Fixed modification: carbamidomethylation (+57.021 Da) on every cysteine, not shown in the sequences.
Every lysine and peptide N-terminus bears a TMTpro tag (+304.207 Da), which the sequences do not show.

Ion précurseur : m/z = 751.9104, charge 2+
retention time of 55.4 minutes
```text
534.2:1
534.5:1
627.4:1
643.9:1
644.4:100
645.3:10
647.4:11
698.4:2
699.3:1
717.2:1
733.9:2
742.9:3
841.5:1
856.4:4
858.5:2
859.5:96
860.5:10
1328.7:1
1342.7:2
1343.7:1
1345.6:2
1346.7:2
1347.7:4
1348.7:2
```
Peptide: GTALPDPGSVER
Assignment confidence: 90%
Modified residues: only the fixed ones | Molecular formula: C58[13C]7H108N16[15N]2O22 | Calculated monoisotopic mass: 1501.8061 Da | Matched intensity: 90% | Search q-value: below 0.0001 | Organism: Streptomyces formicae | Precursor neutral mass: 1501.806 Da | Order taken from the database: G1-L4, P5-D6, P7-E11
Peaks accounted for: 644.4 y_6; 645.3 y_6 iso1; 647.4 b_4; 742.9 prec-H2O^2+; 841.5 b_6-H2O; 856.4 y_8; 859.5 b_6; 860.5 b_6 iso1; 1328.7 b_11

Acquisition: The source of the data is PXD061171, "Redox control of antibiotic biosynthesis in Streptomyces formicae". The origin of the sample is Streptomyces formicae. Conditions of this sample: material: whole-cell biomass; medium: SFM agar; time: 5 days growth. Proteolysis was carried out with trypsin. Fragmentation: CID; instrument: Orbitrap Eclipse. Low-resolution MS/MS; allow 0.5 m/z on fragment masses.